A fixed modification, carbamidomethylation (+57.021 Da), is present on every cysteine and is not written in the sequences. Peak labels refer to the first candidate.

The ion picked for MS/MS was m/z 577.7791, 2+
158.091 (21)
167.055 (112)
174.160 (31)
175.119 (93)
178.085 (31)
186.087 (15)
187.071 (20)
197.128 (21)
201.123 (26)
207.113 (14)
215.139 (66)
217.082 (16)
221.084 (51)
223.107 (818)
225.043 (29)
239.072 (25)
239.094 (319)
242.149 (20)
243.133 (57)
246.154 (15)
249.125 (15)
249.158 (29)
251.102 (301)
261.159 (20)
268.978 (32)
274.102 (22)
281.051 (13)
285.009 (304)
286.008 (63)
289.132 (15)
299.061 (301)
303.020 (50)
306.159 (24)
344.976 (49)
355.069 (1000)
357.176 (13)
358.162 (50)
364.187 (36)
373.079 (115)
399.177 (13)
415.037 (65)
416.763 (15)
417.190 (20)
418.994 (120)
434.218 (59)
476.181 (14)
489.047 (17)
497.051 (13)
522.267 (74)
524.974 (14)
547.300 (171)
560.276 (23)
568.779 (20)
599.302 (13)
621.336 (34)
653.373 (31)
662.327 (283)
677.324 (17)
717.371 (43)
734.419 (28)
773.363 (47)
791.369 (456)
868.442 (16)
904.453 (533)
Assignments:
- y1-NH3, 158.091
- y1, 175.119
- int. LE-CO, 215.139
- a2, 223.107
- int. IQ, 242.149
- int. LE, 243.133
- b2, 251.102
- y2-NH3, 289.132
- y2, 306.159
- int. DIQ, 357.176
- int. LED, 358.162
- b3, 364.187
- y3-NH3, 417.190
- y3, 434.218
- y4, 547.300
- y5, 662.327
- y6-H2O, 773.363
- y6, 791.369
- y7, 904.453
Call: SYLEDIQMR, 99%
Modifications: none | Monoisotopic mass: 1153.5438 Da | Bond coverage: 7 of 8 | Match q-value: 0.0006 | Observed mass: 1153.544 Da | Specificity: one end was not made by the enzyme | Order not shown by the fragments: S1-Y2

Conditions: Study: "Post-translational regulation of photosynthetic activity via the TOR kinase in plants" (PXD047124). Sample source (organism): Nicotiana benthamiana. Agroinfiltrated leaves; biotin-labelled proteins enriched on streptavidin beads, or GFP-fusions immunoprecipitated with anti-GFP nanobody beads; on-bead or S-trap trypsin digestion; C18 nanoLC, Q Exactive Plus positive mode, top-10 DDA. Conditions of this sample: material: leaf; treatment: biotin labelling; time: 30 min; extract: streptavidin enrichment of biotinylated proteins. The digest was prepared with trypsin. Method used for fragmentation: HCD.